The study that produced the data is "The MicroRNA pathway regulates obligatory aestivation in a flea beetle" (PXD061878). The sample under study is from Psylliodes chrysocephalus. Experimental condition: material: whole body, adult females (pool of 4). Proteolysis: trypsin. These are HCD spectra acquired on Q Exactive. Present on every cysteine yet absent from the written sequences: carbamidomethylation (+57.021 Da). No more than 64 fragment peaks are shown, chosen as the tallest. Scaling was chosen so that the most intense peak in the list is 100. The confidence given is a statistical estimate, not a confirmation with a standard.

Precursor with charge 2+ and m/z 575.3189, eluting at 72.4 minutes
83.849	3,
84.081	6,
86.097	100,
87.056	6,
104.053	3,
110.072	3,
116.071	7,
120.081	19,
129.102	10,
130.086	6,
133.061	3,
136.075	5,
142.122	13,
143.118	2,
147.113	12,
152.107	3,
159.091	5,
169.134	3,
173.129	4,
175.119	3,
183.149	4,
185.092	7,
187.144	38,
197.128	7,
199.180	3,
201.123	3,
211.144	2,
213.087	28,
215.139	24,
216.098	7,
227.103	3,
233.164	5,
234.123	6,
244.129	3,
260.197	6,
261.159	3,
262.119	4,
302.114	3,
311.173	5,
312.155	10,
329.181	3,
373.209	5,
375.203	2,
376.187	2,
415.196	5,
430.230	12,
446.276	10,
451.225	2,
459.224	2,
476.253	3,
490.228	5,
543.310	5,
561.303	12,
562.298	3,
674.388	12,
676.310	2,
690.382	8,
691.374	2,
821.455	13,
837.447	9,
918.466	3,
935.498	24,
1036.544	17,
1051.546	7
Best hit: ITNFLDWIK
Estimated probability: 0.99
Monoisotopic mass: 1148.6230 Da; Error: +0.2 ppm; Matched intensity: 71%; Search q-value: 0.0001; Protein match: CLIP domain-containing serine protease (PSYICH_LOCUS4669, A0A9P0G5X7); Position in protein: 357-365
Fragment ions:
84.08 K-NH3 immonium
86.10 L/I immonium
87.06 N immonium
120.08 F immonium
129.10 y1-H2O
130.09 y1-NH3
147.11 y1
159.09 W immonium
187.14 a2
197.13 b2-H2O
215.14 b2
216.10 int TN
233.16 int FL-CO
234.12 int NF-CO
260.20 y2
261.16 int FL
262.12 int NF
302.11 int DW
311.17 b3-H2O
312.16 b3-NH3
329.18 b3
375.20 int NFL
376.19 int FLD
415.20 int LDW
446.28 y3
459.22 b4-NH3
476.25 b4
490.23 int NFLD
561.30 y4
674.39 y5
821.46 y6
918.47 y7-NH3
935.50 y7
1036.54 y8